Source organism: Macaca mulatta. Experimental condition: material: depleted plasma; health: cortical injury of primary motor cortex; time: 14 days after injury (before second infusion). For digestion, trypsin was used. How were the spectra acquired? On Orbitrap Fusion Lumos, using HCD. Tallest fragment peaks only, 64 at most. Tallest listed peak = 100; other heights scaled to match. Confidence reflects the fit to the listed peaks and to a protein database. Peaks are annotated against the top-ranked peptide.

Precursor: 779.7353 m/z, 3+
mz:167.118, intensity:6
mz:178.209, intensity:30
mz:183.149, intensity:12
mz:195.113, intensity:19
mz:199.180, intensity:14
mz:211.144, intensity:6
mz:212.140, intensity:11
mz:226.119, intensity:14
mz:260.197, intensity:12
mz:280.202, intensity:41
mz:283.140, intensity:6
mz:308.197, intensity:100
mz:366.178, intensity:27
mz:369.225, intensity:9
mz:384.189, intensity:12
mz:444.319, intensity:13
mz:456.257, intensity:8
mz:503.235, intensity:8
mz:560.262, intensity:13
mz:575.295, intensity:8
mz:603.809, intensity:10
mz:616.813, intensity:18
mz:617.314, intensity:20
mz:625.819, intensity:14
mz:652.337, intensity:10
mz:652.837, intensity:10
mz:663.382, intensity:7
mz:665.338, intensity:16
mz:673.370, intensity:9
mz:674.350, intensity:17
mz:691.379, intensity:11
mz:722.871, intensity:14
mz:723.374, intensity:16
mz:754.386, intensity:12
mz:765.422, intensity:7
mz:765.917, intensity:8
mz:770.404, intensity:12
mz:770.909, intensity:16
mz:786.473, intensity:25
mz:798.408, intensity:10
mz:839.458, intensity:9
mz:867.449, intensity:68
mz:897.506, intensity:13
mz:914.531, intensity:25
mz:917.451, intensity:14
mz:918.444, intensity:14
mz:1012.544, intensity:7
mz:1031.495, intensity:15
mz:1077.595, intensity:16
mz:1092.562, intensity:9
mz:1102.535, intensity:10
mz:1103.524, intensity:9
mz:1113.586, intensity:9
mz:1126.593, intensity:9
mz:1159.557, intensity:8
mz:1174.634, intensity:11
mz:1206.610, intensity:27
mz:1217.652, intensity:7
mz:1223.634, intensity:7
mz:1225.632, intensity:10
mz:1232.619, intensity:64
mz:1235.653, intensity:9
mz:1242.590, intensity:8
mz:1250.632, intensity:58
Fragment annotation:
  199.180 a2
  260.197 y2
  444.319 y4
  754.386 b6
  786.473 y7
  897.506 y8-NH3
  914.531 y8
  917.451 b7
  1031.495 b8
  1077.595 y9
  1102.535 b9
  1159.557 b10
  1217.652 y11-H2O
  1235.653 y11
  1242.590 b11-H2O
Interpretation: IIFHENYNAGTYQNDIALIK
Posterior probability: 0.99
Could also be: none close
Molecular formula: C107H161N27O32
Theoretical neutral mass: 2336.1801 Da
Error: +1.7 ppm
Matched intensity: 19%
Backbone bonds with an ion: 10 of 19
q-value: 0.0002